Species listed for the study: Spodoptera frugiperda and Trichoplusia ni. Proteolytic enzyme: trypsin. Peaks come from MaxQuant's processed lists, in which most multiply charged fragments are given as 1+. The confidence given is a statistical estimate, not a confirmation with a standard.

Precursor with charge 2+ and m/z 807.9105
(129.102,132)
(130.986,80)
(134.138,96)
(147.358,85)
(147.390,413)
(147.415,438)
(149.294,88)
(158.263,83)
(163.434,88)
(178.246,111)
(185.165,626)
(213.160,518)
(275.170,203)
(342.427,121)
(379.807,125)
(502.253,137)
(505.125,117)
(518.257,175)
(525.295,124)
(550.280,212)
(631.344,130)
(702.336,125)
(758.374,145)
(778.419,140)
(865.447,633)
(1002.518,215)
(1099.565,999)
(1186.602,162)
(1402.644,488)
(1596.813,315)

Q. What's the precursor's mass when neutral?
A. Taking the proton mass 1.00728 off the m/z and then multiplying by 2 gives 1613.806 Da.

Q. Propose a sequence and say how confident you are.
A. VLTDSPHSFLGGEGAK (99%)

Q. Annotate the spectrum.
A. 1099.565 y(11), 865.447 y(9), 185.165 a(2), 213.160 b(2), 1402.644 y(14), 1002.518 y(10), 550.280 y(11)++, 275.170 y(3), 518.257 y(6), 1186.602 y(12), 758.374 y(15)++, 778.419 y(8), 129.102 y(1)-H2O, 631.344 y(7)

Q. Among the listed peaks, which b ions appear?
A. b2.

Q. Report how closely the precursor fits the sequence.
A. Referenced to the computed m/z of 807.9097, the error is +0.9 ppm.

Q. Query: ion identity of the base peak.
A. The signal at m/z 1099.565 corresponds to y(11), namely the last 11 residues (PHSFLGGEGAK), charge 1+.

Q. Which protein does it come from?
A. Probable isoaspartyl peptidase/L-asparaginase GA20639 isoform X1 (LOC113491893, A0A7E5V9E1, Trichoplusia ni), residues 190 to 205.